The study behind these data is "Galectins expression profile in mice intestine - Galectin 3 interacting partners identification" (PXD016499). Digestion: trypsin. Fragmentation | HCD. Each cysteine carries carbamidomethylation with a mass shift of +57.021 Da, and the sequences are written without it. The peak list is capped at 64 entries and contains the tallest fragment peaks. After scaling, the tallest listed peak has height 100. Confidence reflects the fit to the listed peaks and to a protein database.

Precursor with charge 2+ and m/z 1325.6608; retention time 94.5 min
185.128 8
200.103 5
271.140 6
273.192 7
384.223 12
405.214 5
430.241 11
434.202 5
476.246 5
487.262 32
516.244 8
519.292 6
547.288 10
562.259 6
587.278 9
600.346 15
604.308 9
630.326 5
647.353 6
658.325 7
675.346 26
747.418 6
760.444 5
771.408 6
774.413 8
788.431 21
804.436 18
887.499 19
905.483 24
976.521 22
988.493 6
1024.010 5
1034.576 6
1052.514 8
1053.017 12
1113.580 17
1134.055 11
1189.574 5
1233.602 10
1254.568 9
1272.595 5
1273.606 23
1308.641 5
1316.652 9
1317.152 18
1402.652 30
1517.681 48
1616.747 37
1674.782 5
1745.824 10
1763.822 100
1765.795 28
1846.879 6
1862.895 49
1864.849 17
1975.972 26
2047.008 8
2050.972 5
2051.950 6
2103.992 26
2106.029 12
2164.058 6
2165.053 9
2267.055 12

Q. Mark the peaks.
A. y16 at 1763.822, y17 at 1862.895, y14 at 1517.681, y15 at 1616.747, y5 at 487.262, y13 at 1402.652, y18 at 1975.972, b7 at 675.346, y9 at 905.483, y12 at 1273.606, y10 at 976.521, b8 at 788.431, b9 at 887.499, y8 at 804.436, parent-NH3^2+ at 1317.152, y11 at 1113.580, y6 at 600.346, y20^2+ isotope at 1053.017, b4 at 384.223, y21^2+ at 1134.055, y4 at 430.241, y23^2+ at 1233.602, b5 at 547.288, b16 at 1745.824, b20 isotope at 2165.053, b6 at 604.308, parent-H2O^2+ at 1316.652, b6-NH3 at 587.278, y19 at 2047.008, y20^2+ at 1052.514, b2 at 185.128, b7-NH3 at 658.325, y18^2+ at 988.493, b10 at 1034.576, b20 at 2164.058, a5 at 519.292, b8-NH3 at 771.408, b17 at 1846.879, a7 at 647.353, y7 at 747.418, int(AAQ) at 271.140, int(AAQY) at 434.202, y22-NH3^2+ at 1189.574, int(AQ) at 200.103, b19 at 2050.972, int(YGAL) at 405.214, b15 at 1674.782, y19^2+ at 1024.010

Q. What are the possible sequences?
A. {"LAAQYGALVFVDECHATGFLGPTGR": "confident, 99%"}

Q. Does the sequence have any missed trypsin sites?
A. Zero.

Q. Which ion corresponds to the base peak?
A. The identity of the m/z 1763.822 peak is y16: the last 16 residues (FVDECHATGFLGPTGR), charge 1+.

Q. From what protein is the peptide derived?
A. 2-amino-3-ketobutyrate coenzyme A ligase, mitochondrial (Gcat, O88986), residues 217 to 241.